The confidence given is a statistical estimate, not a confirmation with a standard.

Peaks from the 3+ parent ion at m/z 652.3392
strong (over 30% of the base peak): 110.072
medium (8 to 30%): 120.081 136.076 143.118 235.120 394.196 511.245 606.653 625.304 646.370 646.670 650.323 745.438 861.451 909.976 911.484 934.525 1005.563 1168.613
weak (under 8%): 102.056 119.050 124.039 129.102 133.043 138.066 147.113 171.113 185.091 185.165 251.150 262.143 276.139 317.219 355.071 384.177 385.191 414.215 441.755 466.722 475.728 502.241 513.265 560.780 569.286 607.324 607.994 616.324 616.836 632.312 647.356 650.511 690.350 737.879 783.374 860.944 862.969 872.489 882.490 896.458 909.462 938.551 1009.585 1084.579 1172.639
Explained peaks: {"147.113": "y1 +K", "317.219": "y3 +GL", "934.525": "y8", "1005.563": "y9 +A", "1168.613": "y10 +Y", "860.944": "y16^2+", "909.462": "y17^2+ +P", "606.653": "y17^3+", "235.120": "b2 +HP", "650.323": "b7", "394.196": "b8^2+ +H", "475.728": "b9^2+ +Y", "511.245": "b10^2+ +A", "560.780": "b11^2+ +V", "625.304": "b12^2+ +E", "129.102": "y1-18", "632.312": "b7-18", "385.191": "b8-18^2+", "466.722": "b9-18^2+", "502.241": "b10-18^2+", "646.670": "p-17^3+", "143.118": "int AV-28", "171.113": "int AV", "251.150": "int LH", "414.215": "int LHY", "513.265": "int PGSSAL", "102.056": "imm E", "110.072": "imm H", "120.081": "imm F", "136.076": "imm Y"}
Sequence: HPGSSALHYAVELFEGLK
ID confidence: very high, 99%
Formula: C90H135N23O26
Calculated monoisotopic mass: 1953.9949 Da
Error: +0.5 ppm
Backbone bonds with an ion: 10 of 17
Protein match: Branched-chain-amino-acid aminotransferase, cytosolic (BCAT1, P54687)
Taxon: Homo sapiens
Order not fixed by the main ion series: G3-L7, L13-E15, G16-L17

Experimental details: The origin of the sample is Homo sapiens. The sample: strain: Jurkat; extract: K-GG peptide immunoprecipitation; method: SILAC triple labelling (light/medium/heavy), basic reversed-phase fractionation; fraction: basic reversed-phase fraction 7. Fragment ions were generated by HCD.